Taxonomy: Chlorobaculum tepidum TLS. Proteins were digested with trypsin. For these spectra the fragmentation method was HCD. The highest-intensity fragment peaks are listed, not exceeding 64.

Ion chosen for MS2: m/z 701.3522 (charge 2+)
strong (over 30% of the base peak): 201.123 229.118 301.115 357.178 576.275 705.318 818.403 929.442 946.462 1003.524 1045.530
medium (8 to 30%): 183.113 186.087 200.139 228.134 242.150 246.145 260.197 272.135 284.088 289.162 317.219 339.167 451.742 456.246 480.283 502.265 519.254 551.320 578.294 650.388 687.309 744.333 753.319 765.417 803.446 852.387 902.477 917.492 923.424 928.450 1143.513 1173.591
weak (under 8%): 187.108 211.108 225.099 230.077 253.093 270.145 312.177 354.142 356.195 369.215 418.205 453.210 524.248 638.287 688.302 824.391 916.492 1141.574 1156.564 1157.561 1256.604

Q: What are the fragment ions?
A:
- y2 +NR, 289.162
- y3 +E, 418.205
- y4 +T, 519.254
- y5 +G, 576.275
- y6 +E, 705.318
- y7 +L, 818.403
- y8 +Q, 946.462
- y9 +V, 1045.530
- y10 +Q, 1173.591
- b2 +DL, 229.118
- b3 +Q, 357.178
- b4 +V, 456.246
- y2-17, 272.135
- y6-18, 687.309
- y8-18, 928.450
- y8-17, 929.442
- y10-17, 1156.564
- y10-18(2+), 578.294
- b2-18, 211.108
- b3-18, 339.167
- a2, 201.123
- int. QV-28, 200.139
- int. QV, 228.134
- int. LQ, 242.150
- int. QVQ, 356.195
- y10-17 iso1, 1157.561

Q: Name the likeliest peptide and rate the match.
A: DLQVQLEGTENR
Confidence in the match: secure, 99%
Next best: none close